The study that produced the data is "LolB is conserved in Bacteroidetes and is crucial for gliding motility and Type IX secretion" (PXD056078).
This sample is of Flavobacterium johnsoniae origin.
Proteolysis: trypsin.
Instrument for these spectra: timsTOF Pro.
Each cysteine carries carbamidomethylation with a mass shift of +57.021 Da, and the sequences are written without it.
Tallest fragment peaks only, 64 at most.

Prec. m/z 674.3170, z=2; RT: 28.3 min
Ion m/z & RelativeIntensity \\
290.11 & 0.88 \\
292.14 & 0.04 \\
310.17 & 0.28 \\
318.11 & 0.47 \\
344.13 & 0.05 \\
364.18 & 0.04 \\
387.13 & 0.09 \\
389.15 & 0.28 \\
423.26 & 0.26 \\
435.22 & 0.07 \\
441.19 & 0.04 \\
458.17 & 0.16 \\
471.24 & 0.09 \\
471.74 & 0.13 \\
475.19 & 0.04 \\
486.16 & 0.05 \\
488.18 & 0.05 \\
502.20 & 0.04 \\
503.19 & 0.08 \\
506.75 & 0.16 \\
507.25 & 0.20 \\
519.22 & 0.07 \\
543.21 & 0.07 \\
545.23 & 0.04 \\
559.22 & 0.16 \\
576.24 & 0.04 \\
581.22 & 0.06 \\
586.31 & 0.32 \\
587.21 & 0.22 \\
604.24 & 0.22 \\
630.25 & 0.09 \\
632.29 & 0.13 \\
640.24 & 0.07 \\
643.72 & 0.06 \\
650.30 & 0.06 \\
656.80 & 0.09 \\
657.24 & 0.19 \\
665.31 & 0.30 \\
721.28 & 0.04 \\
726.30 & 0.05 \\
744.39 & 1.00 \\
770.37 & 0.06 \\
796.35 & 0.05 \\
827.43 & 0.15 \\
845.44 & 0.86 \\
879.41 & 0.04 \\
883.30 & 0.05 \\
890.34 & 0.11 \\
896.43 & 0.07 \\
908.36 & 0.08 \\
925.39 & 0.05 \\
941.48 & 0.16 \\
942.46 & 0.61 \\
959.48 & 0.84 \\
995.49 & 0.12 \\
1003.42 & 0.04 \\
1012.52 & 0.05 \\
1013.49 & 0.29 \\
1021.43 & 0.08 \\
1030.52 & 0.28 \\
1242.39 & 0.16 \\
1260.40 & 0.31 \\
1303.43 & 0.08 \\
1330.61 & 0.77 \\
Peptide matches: {"N(-17.03)GYANTASYLYK": "70%"}
Labelled peaks:
290.11 → a3
310.17 → y2
318.11 → b3
364.18 → y6-NH3^2
389.15 → b4
423.26 → y3
435.22 → internal ASYL
471.24 → y8-H2O^2
471.74 → y8-NH3^2
475.19 → a5
486.16 → b5-NH3
503.19 → b5
506.75 → y9-H2O^2
507.25 → y9-NH3^2
576.24 → a6
587.21 → b6-NH3
604.24 → b6
665.31 → precursor-H2O^2
744.39 → y6
827.43 → y7-H2O
845.44 → y7
941.48 → y8-H2O
942.46 → y8-NH3
959.48 → y8
1012.52 → y9-H2O
1013.49 → y9-NH3
1021.43 → b10-NH3
1030.52 → y9